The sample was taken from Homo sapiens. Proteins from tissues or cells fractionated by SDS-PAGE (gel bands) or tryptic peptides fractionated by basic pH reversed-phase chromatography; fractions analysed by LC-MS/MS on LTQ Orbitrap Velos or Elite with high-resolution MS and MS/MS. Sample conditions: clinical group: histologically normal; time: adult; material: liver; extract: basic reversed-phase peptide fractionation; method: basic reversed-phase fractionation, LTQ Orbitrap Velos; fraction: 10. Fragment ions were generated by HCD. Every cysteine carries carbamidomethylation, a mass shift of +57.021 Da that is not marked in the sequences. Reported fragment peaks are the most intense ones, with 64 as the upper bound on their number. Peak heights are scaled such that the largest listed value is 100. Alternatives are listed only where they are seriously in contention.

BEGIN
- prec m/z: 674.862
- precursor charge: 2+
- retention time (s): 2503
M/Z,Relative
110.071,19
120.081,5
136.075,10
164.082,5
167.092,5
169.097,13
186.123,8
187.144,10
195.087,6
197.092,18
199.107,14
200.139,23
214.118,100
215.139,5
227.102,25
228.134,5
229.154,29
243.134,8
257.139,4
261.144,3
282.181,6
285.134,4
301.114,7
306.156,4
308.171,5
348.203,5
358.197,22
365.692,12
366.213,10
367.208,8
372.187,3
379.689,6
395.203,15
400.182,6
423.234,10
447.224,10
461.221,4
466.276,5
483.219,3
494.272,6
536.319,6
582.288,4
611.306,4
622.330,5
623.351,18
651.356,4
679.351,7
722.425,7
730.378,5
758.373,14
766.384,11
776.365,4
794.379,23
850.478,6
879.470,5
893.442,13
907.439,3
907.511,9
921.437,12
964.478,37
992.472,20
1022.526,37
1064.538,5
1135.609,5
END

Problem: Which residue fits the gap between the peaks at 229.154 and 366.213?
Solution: The difference is 137.059, which corresponds to histidine (H), residue mass 137.059.

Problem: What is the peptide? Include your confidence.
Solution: VNIN(deam)GGAVSLGHPI 99%

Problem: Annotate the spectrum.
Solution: b2 214.118; y11 1022.526; y2 229.154; imm(H) 110.071; b2-NH3 197.092; y6 623.351; internal SLGH 395.203; y3 366.213; y4 423.234; a2 186.123; internal N(deam)GGA 301.114; y7 722.425; y9 850.478; y5 536.319; internal NIN(deam)G 400.182; y12 1135.609; internal LGH 308.171; y3-H2O 348.203; internal GAV 228.134

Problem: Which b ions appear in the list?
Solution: b2.